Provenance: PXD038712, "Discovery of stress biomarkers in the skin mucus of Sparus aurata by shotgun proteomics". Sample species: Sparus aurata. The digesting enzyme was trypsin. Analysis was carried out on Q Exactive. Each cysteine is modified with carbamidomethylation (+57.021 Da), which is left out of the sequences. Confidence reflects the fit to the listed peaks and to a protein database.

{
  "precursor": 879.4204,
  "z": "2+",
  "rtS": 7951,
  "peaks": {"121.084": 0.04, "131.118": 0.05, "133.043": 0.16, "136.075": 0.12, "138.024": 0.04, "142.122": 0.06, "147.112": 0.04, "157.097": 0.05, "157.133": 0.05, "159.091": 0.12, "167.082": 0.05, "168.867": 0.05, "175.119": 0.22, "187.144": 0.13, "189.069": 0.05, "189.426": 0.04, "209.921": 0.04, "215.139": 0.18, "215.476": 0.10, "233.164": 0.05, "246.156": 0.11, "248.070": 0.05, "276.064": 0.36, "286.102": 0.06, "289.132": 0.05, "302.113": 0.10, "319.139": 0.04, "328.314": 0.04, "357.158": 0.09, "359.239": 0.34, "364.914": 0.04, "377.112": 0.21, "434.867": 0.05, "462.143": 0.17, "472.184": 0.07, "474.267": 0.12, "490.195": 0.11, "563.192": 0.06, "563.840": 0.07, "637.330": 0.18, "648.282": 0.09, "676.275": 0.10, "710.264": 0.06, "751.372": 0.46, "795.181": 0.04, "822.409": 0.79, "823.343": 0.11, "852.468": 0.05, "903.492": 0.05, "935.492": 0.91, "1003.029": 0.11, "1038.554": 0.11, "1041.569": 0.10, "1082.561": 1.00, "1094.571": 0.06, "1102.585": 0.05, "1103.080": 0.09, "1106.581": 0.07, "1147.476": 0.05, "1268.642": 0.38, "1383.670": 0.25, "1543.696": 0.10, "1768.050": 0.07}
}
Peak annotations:
m/z 175.119: y1
m/z 246.156: y2
m/z 359.239: y3
m/z 474.267: y4
m/z 637.330: y5
m/z 751.372: y6
m/z 822.409: y7
m/z 935.492: y8
m/z 1082.561: y9
m/z 1268.642: y10
m/z 1383.670: y11
m/z 1543.696: y12
m/z 215.139: b2
m/z 490.195: b4
m/z 676.275: b5
m/z 823.343: b6
m/z 357.158: b3-H2O
m/z 472.184: b4-H2O
m/z 187.144: a2
m/z 648.282: a5
m/z 248.070: int CD-CO
m/z 276.064: int CD
m/z 302.113: int DW
m/z 377.112: int TCD
m/z 462.143: int CDW
m/z 563.192: int TCDW
m/z 133.043: C(cam) immonium
m/z 136.075: Y immonium
m/z 159.091: W immonium
Likeliest peptide: LTCDWFLANYDIAR
Confidence: very high
Other possibilities: none
Modifications: only the fixed ones
Formula: C80H116N20O23S
Monoisotopic mass: 1756.8243 Da
Precursor error: +1.1 ppm
Bonds covered: 12 of 13
From protein: GDP-L-fucose synthase (GFUS, A0A671UWY8)
Residues: 310-323
Order not fixed by the main ion series: L1-T2